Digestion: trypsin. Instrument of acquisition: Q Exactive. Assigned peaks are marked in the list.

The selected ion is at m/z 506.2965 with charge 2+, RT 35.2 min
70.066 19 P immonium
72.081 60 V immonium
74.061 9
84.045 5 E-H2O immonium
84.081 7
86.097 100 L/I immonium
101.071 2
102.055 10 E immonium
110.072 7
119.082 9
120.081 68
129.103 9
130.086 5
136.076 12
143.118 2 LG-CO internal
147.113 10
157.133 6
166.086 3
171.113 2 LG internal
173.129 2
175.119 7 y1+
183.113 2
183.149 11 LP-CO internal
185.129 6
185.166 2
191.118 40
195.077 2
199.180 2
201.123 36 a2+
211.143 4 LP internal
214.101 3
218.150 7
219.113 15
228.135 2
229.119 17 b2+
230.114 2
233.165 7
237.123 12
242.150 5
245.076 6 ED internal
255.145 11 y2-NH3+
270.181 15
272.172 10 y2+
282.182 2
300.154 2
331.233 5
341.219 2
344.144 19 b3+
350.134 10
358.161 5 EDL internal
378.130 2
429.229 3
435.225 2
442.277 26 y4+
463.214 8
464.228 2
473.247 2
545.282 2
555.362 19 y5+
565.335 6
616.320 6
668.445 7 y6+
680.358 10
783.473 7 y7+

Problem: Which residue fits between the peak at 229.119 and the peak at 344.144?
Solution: Gap 115.025: aspartate (D), residue mass 115.027.

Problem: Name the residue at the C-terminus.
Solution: It is arginine (R).

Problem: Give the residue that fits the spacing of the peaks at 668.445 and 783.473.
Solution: Here the gap is 115.028, a match for aspartate (D) with its residue mass of 115.027.

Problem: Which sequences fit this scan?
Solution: VEDLLGLPR (very strong, 99%)

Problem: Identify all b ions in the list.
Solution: b2 and b3.

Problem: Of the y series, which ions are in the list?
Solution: y1, y2, y4, y5, y6 and y7.

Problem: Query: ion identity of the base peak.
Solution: Peak at m/z 86.097, assigned L/I immonium: the immonium ion of leucine or isoleucine.

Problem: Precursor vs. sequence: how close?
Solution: Calculated m/z 506.2953 implies an error of +2.4 ppm.